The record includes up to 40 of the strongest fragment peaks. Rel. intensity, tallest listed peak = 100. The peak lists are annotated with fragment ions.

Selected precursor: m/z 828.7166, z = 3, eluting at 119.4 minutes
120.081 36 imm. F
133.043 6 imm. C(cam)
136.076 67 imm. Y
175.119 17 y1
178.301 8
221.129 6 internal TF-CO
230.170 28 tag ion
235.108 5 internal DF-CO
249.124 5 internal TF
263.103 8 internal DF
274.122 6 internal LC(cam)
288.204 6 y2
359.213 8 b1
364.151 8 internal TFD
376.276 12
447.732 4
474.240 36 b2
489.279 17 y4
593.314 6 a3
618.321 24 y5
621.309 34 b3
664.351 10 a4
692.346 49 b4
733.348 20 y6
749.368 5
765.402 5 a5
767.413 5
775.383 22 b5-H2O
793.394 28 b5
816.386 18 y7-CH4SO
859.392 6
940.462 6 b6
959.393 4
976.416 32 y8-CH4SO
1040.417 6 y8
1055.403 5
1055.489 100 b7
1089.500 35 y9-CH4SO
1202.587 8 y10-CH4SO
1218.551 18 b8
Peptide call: (tmt)-EDFATFDYILC(cam)M(ox)DESNLR
Match confidence: near certain, 99%
Modified residues: a TMT 6/10/11-plex tag on the N-terminus, carbamidomethylation on C11 and oxidation on M12 | Calculated mass: 2483.1188 Da | Error: +3.7 ppm | Cleavages seen: 14 of 17 | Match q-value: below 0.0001 | Protein: Low molecular weight phosphotyrosine protein phosphatase (Acp1, Q9D358) | Order taken from the database: C11-M12, S15-N16

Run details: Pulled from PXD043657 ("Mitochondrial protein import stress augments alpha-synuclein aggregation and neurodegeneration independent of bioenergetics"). In terms of species, the sample is from Mus musculus. Experimental condition: material: spinal cord, Triton X-100 insoluble fraction; extract: 0.5% Triton X-100 insoluble fraction. The digesting enzyme was trypsin. Spectra were acquired on Orbitrap Fusion Lumos.